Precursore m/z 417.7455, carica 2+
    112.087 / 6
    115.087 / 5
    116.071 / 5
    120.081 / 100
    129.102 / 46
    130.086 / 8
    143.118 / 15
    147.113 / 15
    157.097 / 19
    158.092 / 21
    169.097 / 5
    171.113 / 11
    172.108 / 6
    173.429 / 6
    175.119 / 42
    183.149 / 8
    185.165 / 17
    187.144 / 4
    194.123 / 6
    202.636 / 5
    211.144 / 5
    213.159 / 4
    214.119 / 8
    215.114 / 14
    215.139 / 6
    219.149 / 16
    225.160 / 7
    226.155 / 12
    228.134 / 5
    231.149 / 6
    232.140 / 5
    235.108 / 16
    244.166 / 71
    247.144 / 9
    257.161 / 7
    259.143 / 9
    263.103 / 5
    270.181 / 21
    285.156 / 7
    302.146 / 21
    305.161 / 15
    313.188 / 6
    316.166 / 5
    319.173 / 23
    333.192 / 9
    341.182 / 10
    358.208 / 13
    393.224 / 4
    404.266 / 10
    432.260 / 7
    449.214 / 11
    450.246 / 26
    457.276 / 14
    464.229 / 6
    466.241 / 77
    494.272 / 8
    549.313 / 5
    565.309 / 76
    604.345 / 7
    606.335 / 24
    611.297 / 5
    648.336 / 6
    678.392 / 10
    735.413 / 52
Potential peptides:
  VGIVFSGR - 0.99
Modifications: none
Precursor error: +0.6 ppm
Explained intensity: 61%
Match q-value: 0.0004
Neutral mass: 833.476 Da
Fragment assignments: 112.087 [immonium R-NH3]; 120.081 [immonium F]; 129.102 [a2]; 143.118 [internal GI-CO]; 157.097 [b2]; 158.092 [y1-NH3]; 171.113 [internal GI]; 175.119 [y1]; 185.165 [internal IV-CO]; 213.159 [internal IV]; 215.114 [y2-NH3]; 219.149 [internal VF-CO]; 232.140 [y2]; 235.108 [internal FS]; 247.144 [internal VF]; 270.181 [b3]; 302.146 [y3-NH3]; 319.173 [y3]; 449.214 [y4-NH3]; 466.241 [y4]; 565.309 [y5]; 678.392 [y6]; 735.413 [y7]

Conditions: Proteolysis was carried out with trypsin. Peptides were fragmented with HCD and the spectra were recorded on Orbitrap Fusion.